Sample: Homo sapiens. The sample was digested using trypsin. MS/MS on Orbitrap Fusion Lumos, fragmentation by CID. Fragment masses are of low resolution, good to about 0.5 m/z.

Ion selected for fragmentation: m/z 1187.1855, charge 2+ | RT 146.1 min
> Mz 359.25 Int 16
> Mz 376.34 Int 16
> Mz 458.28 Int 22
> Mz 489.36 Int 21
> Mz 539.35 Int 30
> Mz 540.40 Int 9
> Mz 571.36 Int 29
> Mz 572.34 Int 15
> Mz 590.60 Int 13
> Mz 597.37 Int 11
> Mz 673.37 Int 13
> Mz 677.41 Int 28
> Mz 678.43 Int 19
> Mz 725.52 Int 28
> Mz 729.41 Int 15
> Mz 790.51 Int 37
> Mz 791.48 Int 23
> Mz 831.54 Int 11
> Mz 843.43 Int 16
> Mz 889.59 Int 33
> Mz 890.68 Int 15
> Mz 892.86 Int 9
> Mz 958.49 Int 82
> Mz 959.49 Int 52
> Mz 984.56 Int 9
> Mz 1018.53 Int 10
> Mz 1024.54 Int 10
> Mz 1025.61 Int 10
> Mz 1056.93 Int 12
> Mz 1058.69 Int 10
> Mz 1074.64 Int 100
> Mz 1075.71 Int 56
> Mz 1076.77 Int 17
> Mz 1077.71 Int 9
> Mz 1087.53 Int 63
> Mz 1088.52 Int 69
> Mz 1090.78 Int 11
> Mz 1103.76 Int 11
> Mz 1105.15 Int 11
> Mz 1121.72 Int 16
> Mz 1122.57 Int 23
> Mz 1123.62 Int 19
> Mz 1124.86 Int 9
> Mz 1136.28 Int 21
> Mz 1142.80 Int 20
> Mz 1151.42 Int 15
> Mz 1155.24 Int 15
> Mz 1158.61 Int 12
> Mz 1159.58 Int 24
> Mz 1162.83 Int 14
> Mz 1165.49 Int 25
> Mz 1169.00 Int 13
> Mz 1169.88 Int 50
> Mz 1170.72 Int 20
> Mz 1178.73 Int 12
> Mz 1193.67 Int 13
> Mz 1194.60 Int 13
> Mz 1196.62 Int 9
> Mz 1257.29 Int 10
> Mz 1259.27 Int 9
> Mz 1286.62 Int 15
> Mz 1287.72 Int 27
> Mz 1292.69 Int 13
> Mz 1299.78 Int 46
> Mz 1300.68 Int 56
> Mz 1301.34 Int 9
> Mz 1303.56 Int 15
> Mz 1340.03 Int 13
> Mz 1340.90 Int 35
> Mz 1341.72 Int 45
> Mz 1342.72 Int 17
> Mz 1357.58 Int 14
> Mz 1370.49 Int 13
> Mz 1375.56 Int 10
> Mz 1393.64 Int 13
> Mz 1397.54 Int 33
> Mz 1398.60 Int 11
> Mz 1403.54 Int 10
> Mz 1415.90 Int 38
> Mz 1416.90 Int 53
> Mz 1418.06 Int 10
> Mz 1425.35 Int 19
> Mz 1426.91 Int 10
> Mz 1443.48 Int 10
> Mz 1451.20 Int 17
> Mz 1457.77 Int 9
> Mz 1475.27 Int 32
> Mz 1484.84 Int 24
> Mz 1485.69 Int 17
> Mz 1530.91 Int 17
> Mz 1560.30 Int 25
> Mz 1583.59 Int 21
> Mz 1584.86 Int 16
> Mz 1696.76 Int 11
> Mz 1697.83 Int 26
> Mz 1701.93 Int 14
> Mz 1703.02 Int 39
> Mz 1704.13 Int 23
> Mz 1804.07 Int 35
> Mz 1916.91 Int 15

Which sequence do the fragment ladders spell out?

The 2+ precursor ion, m/z 1187.1855, has neutral mass 2372.356 Da.

The y series goes from the C-terminus, and its starting value is water plus a proton (19.018):
y1 376.34: +357.32 = K(+229.16)
y2 489.36: +113.02 = L/I
y4 677.41: +188.05 = possibly G + M, or S + T (order not shown)
y5 790.51: +113.10 = L/I
y6 889.59: +99.08 = V
y8 1074.64: +185.05 = possibly A + N, or G + Q (order not shown)
y(n) 1415.90: +341.26 = an unresolved gap
y(n) 1530.91: +115.01 = D
y(n) 1701.93: +171.02 = possibly G + N (order not shown)
Delta mass, final y ion to intact peptide (MH+): 671.43 = an unresolved gap

Take a proton (1.007) as the start and read the b series from the N-terminus:
b1 359.25: +358.24 = E with the terminal +229.16
b2 458.28: +99.03 = V
b3 571.36: +113.08 = L/I
b5 729.41: +158.05 = possibly A + S, or G + T (order not shown)
b6 843.43: +114.02 = N
b7 958.49: +115.06 = D
b8 1087.53: +129.04 = E
b10 1299.78: +212.25 = possibly D + P, or L/I + V (order not shown)
b12 1484.84: +185.06 = possibly A + N, or G + Q (order not shown)

Given the precursor mass, the b ion at 571.36 and the y ion at 1701.93 break bonds that are 101.08 apart: T
Given the precursor mass, the b ion at 729.41 and the y ion at 1701.93 break bonds that are 56.97 apart: G

Partial sequence: [TMT6plex]-EVLTGNDE(212.25 Da)(185.06 Da)VL(188.05 Da)LK[TMT6plex]. Each L may be isoleucine.

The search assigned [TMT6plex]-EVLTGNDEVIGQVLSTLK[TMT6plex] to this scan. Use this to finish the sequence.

The gap of 212.25 is VI, calculated 212.152.
The gap of 185.06 is GQ, calculated 185.080.
The gap of 188.05 is ST, calculated 188.080.
Its calculated mass is 2372.357 Da, and the precursor gives 2372.356.

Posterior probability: 99%
Peak labels: 376.34 y_1, 489.36 y_2, 677.41 y_4, 790.51 y_5, 889.59 y_6, 1074.64 y_8, 1415.90 y_11, 1530.91 y_12, 1701.93 y_14, 359.25 b_1, 458.28 b_2, 571.36 b_3, 729.41 b_5, 843.43 b_6, 958.49 b_7, 1087.53 b_8, 1299.78 b_10, 1484.84 b_12, 1158.61 a_9, 791.48 y_5+i, 890.68 y_6+i, 959.49 b_7+i, 1075.71 y_8+i, 1485.69 b_12+i